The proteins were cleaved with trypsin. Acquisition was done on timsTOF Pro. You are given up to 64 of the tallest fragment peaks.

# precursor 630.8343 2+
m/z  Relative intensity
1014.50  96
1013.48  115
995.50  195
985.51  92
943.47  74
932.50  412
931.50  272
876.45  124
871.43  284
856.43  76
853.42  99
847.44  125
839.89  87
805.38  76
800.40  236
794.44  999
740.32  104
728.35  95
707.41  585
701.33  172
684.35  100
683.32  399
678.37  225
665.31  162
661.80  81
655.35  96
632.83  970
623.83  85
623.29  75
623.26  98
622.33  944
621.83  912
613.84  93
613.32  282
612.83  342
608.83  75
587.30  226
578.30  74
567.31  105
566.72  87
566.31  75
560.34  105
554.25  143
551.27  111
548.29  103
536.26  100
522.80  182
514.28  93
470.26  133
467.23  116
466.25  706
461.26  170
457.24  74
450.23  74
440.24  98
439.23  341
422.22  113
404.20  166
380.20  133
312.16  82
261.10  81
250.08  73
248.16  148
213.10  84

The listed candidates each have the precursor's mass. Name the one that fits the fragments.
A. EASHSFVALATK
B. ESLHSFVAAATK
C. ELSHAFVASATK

Result: B, ESLHSFVAAATK. Matches among the b and y ions: 2 for A, 13 for B and 6 for C.

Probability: 99%
Marked peaks: 248.16 [y2+], 312.16 [b3-H2O+], 439.23 [a4+], 457.24 [y9-H2O++], 466.25 [y9++], 467.23 [b4+], 514.28 [y10-NH3++], 522.80 [y10++], 554.25 [b5+], 560.34 [y6+], 566.31 [y11++], 621.83 [p-H2O++], 622.33 [p-H2O++ iso1], 683.32 [b6-H2O+], 701.33 [b6+], 707.41 [y7+], 794.44 [y8+], 800.40 [b7+], 853.42 [b8-H2O+], 871.43 [b8+], 931.50 [y9+], 995.50 [b10-H2O+]